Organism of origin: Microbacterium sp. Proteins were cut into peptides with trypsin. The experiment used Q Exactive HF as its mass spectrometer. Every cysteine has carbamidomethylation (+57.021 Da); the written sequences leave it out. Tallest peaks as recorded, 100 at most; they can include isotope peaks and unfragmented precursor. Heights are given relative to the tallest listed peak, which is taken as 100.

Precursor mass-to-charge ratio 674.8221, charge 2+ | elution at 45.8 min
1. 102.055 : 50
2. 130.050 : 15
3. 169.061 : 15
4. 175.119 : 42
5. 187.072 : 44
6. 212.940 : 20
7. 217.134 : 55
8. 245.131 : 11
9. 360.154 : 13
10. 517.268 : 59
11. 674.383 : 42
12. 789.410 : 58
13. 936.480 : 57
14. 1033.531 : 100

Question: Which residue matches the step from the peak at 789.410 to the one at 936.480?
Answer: A residue mass of 147.068, that of phenylalanine (F), matches the observed gap of 147.070.

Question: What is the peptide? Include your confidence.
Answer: EGEPFDEELKR - 99%

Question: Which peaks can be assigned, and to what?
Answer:
mz,ion
175.119,y_1
789.410,y_6
936.480,y_7
1033.531,y_8
517.268,y_8^2
187.072,b_2
169.061,b_2-18
102.055,a_1
217.134,internal-PF-28
245.131,internal-PF
360.154,internal-PFD